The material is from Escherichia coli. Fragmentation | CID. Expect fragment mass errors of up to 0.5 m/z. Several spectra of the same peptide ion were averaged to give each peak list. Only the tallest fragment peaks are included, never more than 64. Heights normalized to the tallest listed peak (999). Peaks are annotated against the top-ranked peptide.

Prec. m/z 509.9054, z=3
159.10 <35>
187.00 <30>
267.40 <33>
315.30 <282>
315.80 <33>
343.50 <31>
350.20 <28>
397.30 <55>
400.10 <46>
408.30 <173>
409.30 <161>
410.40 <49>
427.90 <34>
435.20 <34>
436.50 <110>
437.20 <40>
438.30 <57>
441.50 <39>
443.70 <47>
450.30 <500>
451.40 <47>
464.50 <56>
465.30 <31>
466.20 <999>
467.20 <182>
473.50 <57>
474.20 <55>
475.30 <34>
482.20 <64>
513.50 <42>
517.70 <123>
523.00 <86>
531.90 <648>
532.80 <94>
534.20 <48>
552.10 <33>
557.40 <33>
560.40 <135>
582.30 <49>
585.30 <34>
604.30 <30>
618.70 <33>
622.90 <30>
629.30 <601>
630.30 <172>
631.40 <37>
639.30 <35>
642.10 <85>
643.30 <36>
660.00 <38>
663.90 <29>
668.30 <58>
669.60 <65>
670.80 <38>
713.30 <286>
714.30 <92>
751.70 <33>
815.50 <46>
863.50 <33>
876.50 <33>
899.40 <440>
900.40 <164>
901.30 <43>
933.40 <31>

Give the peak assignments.
466.20: y4
629.30: y5
315.30: y5(2+)
815.50: y6
408.30: y6(2+)
443.70: y7(2+)
639.30: y10(2+)
713.30: b6
899.40: b7
450.30: b7(2+)
531.90: b8(2+)
560.40: b9(2+)
523.00: b8-H2O(2+)
159.10: imm W
467.20: y4+i
630.30: y5+i
714.30: b6+i
900.40: b7+i

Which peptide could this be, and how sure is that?
LHFDEAWYGYAR
Confidence in the match: 99%

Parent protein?
Biodegradative arginine decarboxylase (adiA, P28629), residues 344 to 355.

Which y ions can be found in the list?
y4, y5, y6, y7 and y10.